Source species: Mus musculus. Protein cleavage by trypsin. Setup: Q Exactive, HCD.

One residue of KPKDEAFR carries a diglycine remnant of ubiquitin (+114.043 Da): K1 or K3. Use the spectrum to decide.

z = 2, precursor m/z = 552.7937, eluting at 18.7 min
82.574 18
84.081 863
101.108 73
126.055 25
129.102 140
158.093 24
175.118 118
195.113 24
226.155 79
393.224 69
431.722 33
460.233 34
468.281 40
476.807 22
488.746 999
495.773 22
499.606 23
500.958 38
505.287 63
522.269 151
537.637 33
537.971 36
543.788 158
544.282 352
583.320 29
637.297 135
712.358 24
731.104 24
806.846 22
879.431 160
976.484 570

The ion evidence from y_7^2+ at 488.746, y_6 at 879.431 and y_7 at 976.484 matches a modified K3 and not a modification on K1. KPK[GG]DEAFR, modified at K3.

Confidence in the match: confident
Ion assignments: {"488.746": "y_7^2+", "84.081": "imm. K-17", "976.484": "y_7", "544.282": "precursor-17^2+", "879.431": "y_6", "543.788": "precursor-18^2+", "522.269": "y_4", "637.297": "y_5", "175.118": "y_1", "226.155": "b_2", "101.108": "a_1", "393.224": "y_3", "583.320": "b_4", "158.093": "y_1-17", "712.358": "b_5"}